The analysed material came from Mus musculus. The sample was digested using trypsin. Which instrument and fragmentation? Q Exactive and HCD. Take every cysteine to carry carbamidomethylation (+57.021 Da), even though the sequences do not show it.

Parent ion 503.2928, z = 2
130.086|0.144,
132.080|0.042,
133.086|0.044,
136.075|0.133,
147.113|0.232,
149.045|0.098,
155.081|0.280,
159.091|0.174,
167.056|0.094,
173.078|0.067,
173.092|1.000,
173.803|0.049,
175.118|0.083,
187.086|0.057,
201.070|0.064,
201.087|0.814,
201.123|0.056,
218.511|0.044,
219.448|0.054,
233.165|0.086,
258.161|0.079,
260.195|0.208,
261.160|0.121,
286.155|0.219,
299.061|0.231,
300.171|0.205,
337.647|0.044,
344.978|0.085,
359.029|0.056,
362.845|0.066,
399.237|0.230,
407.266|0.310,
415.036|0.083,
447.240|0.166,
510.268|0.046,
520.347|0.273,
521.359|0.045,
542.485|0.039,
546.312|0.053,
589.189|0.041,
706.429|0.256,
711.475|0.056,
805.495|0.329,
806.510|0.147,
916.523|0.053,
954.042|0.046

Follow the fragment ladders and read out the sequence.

Taking the precursor at m/z 503.2928 with its charge of 2+, we get a neutral mass of 1004.571 Da.

y series, reading in from the C-terminus, initial value water plus a proton (19.018):
y1 147.113: +128.095 = K
y2 260.195: +113.082 = L/I
y3 407.266: +147.071 = F
y4 520.347: +113.081 = L/I
y5 706.429: +186.082 = W
y6 805.495: +99.066 = V
Subtracting the last y ion from MH+: 200.08 = a gap that fits A + E (order open)

These singly charged ions give only part of the sequence: [200.08]VWLFLK. I and L are not distinguished.

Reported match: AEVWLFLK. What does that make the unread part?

200.08 Da is AE, whose residues add up to 200.080.
Its calculated mass is 1004.570 Da, and the precursor gives 1004.571.

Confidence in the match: secure, 99%
Assignments: 130.086: y1-NH3, 147.113: y1, 159.091: immonium W, 173.092: a2, 201.087: b2, 233.165: int(LF-CO), 258.161: int(VW-CO), 260.195: y2, 261.160: int(LF), 286.155: int(VW), 300.171: int(WL), 399.237: int(VWL), 407.266: y3, 447.240: int(WLF), 520.347: y4, 706.429: y5, 805.495: y6, 916.523: y7-H2O